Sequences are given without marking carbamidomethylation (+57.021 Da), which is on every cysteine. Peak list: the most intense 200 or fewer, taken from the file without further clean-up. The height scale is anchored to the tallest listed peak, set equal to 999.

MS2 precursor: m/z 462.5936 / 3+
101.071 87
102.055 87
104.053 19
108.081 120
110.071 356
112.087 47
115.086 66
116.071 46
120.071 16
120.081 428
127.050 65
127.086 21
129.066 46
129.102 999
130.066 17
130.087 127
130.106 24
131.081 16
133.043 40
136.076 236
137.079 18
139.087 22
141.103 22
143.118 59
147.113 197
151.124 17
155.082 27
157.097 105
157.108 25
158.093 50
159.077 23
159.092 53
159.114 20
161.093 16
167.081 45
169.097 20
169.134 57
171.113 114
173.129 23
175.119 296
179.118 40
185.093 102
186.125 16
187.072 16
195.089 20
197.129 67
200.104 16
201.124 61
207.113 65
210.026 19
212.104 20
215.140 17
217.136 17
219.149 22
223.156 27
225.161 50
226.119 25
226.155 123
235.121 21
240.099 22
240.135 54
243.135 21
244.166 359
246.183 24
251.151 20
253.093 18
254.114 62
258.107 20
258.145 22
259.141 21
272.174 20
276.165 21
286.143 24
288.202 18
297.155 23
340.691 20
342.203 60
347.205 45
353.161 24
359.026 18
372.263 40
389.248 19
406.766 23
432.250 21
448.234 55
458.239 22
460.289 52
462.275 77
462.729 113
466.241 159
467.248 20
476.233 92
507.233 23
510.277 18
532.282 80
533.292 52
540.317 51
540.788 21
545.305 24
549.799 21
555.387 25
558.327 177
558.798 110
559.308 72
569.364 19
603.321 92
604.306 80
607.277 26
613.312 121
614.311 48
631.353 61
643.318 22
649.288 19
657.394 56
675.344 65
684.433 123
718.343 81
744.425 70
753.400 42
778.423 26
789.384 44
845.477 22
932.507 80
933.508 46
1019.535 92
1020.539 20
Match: LGVPSSTSVGEKPK
Estimated probability: 99%
Modifications: none
Chemical formula: C60H104N16O21
Theoretical neutral mass: 1384.7562 Da
Precursor error: +2.0 ppm
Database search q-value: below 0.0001
Order not fixed by the main ion series: L1-G2
Fragment annotation:
mz,ion
129.102,y1-H2O
244.166,y2
147.113,y1
558.327,y5
130.087,y1-NH3
226.155,y2-H2O
171.113,b2
558.798,y11²⁺
1019.535,y10
102.055,imm(E)
932.507,y9
744.425,y7
143.118,a2
657.394,y6
540.317,y5-H2O
933.508,y9 isotope
372.263,y3
286.143,int VGE
130.106,y1-H2O isotope
458.239,y9-NH3²⁺
845.477,y8
549.799,y11-H2O²⁺
1020.539,y10 isotope
251.151,y4²⁺
510.277,y10²⁺

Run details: The sample originates from Toxoplasma gondii RH. Sample conditions: strain: RH; material: tachyzoites (purified from human foreskin fibroblasts); treatment: biotin 160 µM; time: 18 h; medium: D10 medium on human foreskin fibroblasts; extract: streptavidin pull-down of biotinylated proteins, on-bead trypsin digest. Enzyme used for proteolysis: trypsin. Instrument used: Q Exactive.